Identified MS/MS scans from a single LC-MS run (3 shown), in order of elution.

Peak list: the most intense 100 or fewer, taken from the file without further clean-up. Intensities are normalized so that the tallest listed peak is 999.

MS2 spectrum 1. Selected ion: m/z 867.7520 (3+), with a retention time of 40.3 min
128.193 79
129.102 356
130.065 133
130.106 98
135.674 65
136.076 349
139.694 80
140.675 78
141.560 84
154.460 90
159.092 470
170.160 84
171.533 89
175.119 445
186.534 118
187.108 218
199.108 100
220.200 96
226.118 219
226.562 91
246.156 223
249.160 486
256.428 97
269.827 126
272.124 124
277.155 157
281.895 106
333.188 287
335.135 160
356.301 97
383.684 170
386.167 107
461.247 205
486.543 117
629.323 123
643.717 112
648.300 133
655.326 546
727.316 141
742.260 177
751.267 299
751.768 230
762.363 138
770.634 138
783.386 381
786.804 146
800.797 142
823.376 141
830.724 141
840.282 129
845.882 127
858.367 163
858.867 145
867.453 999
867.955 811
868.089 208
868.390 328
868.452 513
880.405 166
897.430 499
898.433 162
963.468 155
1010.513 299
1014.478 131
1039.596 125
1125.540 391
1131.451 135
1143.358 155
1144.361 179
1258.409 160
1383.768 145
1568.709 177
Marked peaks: 175.119: y1 +R; 246.156: y2 +A; 333.188: y3 +S; 461.247: y4 +Q; 655.326: y6 +GH; 783.386: y7 +Q; 897.430: y8 +N; 1010.513: y9 +I; 1125.540: y10 +D; 1568.709: y14; 963.468: y17²⁺ +KTQ; 277.155: b2 +LY; 383.684: y7-NH3²⁺; 880.405: y8-NH3; 249.160: a2; 335.135: internal YGN; 386.167: internal QADA; 136.076: Y immonium; 159.092: W immonium; 898.433: y8 isotope
Call: LYGNLDKTQADAWDINQGHQSAR, probability 99%

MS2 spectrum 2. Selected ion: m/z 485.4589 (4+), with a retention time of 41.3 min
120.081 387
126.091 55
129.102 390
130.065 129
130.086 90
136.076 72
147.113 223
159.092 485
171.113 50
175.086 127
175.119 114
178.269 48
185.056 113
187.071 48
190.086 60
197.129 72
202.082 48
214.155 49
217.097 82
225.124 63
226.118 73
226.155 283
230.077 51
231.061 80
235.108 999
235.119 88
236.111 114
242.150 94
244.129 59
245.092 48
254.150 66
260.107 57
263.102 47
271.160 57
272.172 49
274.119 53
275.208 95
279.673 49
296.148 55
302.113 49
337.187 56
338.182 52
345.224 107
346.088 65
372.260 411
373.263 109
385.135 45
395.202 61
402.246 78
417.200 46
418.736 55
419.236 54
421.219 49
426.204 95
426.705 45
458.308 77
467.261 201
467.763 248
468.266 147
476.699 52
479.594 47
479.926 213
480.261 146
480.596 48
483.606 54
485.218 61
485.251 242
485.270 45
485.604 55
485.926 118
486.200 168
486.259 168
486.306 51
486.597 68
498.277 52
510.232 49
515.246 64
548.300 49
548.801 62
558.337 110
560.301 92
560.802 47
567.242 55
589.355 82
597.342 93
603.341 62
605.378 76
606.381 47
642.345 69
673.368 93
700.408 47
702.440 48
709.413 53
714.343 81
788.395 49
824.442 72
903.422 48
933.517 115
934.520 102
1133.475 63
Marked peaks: 147.113: y1 +K; 275.208: y2 +K; 372.260: y3 +P; 558.337: y4 +W; 279.673: y4²⁺; 673.368: y5 +D; 337.187: y5²⁺; 788.395: y6 +D; 903.422: y7 +D; 1133.475: y9 +DD; 567.242: y9²⁺; 263.102: b2 +DF; 129.102: y1-H2O; 130.086: y1-NH3; 271.160: y4-NH3²⁺; 245.092: b2-H2O; 235.108: a2; 346.088: internal DDD; 120.081: F immonium; 159.092: W immonium; 236.111: a2 isotope; 373.263: y3 isotope
Call: DFNDKWDDDDDWPKK, probability 99%

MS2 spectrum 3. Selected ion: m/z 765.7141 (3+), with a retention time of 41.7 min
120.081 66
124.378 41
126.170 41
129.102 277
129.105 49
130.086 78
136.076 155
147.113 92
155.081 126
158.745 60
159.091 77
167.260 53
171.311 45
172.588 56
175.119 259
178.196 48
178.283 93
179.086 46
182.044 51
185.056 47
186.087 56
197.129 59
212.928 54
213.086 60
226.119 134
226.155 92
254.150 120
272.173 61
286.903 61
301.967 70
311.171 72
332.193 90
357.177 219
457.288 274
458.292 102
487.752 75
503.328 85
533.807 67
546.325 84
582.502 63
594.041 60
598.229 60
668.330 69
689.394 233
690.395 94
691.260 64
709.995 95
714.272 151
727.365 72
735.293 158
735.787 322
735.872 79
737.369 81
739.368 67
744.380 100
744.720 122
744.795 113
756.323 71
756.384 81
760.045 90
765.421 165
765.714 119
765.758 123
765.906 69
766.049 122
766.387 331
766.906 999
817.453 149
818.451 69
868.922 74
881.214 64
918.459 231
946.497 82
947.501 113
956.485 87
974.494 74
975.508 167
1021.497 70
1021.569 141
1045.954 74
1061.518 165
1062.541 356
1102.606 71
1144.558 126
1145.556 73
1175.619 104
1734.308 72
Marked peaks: 175.119: y1 +R; 503.328: y4 +VTK; 689.394: y6 +GE; 817.453: y7 +Q; 946.497: y8 +E; 1061.518: y9 +D; 1021.497: y17²⁺; 155.081: b2 +GP; 254.150: b3 +V; 974.494: b9; 487.752: b9²⁺; 1144.558: y10-CH4SO; 956.485: b9-H2O; 226.155: a3; 744.380: parent-CH4SO³⁺; 760.045: parent-NH3³⁺; 765.714: parent³⁺; 120.081: F immonium; 690.395: y6 isotope; 744.720: parent-CH4SO³⁺ isotope; 766.049: parent³⁺ isotope; 818.451: y7 isotope; 1145.556: y10-CH4SO isotope
Call: GPVKDFTQTLM(+15.99)DEQGEVTKR, probability 90%

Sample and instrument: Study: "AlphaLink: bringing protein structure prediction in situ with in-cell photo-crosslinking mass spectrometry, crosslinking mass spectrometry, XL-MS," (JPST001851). Taxonomy: Escherichia coli. Photo-leucine labelled E. coli UV-crosslinked in cells; membrane enrichment, SDS-PAGE in-gel trypsin digestion, SCX then SEC fractionation; C18 nanoLC on Orbitrap Fusion Lumos, DDA, decision-tree HCD, Orbitrap MS2. Recorded for this sample: run type: fraction series; strain: K12; material: cells; treatment: photo-leucine labelling and in-cell UV crosslinking; dose: 0.75 mM photo-leucine; time: 22 h growth; medium: M9 minimal medium with 0.2% glucose; extract: membrane fraction, crosslinked peptides enriched by SCX and SEC; fraction: SCX20_SEC10. The proteins had been digested by trypsin. The spectra were recorded on Orbitrap Fusion Lumos.